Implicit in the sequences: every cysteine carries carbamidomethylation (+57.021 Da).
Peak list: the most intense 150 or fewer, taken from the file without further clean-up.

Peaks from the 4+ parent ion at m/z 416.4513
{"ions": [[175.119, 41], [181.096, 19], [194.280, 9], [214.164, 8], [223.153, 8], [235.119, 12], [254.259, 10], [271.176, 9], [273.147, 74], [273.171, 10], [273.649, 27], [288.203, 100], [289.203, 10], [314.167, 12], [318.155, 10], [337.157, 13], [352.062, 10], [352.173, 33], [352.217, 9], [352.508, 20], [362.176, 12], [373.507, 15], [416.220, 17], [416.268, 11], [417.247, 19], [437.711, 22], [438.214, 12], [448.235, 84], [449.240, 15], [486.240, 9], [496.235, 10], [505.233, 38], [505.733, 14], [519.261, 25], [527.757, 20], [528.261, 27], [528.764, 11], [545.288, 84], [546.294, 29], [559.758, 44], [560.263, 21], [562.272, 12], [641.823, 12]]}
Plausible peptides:
1) M(+15.99)PHIKGHEGDPCLR, 70%
Identified fragments: 175.119 -> y1 +R, 288.203 -> y2 +L, 448.235 -> y3 +C, 545.288 -> y4 +P, 273.147 -> y4 2+, 559.758 -> b10 2+, 373.507 -> b10 3+, 271.176 -> y2-NH3, 528.261 -> y4-NH3, 181.096 -> b2-CH4SO, 318.155 -> b3-CH4SO, 235.119 -> int. PH, 273.649 -> y4 2+ iso1, 289.203 -> y2 iso1, 449.240 -> y3 iso1, 546.294 -> y4 iso1, 560.263 -> b10 2+ iso1

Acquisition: Derived from Mus musculus. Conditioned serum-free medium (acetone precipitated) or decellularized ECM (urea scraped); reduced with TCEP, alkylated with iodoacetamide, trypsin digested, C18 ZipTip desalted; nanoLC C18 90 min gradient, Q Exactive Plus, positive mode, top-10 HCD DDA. Protease used: trypsin. Acquired with HCD fragmentation.